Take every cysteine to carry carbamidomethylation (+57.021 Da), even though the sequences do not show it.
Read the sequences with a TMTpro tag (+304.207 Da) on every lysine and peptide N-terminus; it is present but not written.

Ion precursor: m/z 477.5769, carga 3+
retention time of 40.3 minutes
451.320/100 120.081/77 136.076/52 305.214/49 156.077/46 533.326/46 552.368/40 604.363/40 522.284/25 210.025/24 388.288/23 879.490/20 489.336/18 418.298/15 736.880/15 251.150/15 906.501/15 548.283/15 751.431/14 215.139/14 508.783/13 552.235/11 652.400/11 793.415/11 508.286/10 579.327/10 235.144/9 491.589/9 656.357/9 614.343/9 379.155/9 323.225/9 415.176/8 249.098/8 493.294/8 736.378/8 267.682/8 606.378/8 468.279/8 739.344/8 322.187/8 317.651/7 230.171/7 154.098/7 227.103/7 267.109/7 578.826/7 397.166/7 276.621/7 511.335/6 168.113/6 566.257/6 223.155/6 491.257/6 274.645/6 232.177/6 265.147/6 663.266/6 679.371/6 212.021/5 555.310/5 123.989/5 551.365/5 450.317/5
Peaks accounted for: y(1) +H = 156.077, y(3) +MQ = 415.176, y(4) +H = 552.235, y(4)(2+) = 276.621, b(1) +I = 418.298, b(2) +D = 533.326, b(3) +A = 604.363, b(4) +F = 751.431, b(5) +Q = 879.490, b(6)(2+) +H = 508.783, y(2)-NH3 = 267.109, y(3)-H2O = 397.166, y(5)-NH3 = 663.266, imm(F) = 120.081, tag ion = 305.214
Match: IDAFQHMQH
ID confidence: firm
Modifications: only the fixed ones
Monoisotopic mass: 1429.7097 Da
Precursor mass error: -0.6 ppm
Protein match: Serine/threonine-protein kinase mTOR (Mtor, Q9JLN9)

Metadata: Species: Mus musculus. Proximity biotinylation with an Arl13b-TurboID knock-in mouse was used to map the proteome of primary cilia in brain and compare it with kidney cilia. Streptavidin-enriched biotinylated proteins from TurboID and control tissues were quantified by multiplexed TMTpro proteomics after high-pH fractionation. Protease used: trypsin. Fragmented using HCD.